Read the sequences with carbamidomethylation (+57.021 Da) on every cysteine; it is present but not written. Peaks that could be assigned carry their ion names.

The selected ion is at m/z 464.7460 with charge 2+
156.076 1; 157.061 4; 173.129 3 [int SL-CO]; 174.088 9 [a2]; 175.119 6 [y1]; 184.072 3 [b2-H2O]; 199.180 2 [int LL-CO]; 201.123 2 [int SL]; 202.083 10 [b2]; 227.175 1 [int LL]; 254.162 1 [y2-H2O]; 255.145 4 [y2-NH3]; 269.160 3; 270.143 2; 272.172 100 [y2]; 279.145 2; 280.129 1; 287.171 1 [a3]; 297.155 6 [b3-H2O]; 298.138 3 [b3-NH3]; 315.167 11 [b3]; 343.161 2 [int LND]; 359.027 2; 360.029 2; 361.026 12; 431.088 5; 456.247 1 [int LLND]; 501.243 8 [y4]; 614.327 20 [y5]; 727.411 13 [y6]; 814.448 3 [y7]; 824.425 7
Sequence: NSLLNDPR
Confidence: 0.99
Other candidates: n/a
Modified residues: none
Precursor mass error: +0.1 ppm
Matched intensity: 84%
Cleavages seen: 6 of 7
Measured neutral mass: 927.477 Da
Order not shown by the fragments: N5-D6

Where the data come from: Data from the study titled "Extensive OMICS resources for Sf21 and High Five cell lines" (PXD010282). Organisms in this study: Spodoptera frugiperda and Trichoplusia ni. Sample details: strain: High Five; material: cells; extract: tryptic peptides, high pH reversed-phase prefractionated; method: MaxQuant Andromeda peak list, HCD FTMS. The enzyme used for digestion was trypsin. Fragments with a clear isotope pattern were recalculated as singly charged ions.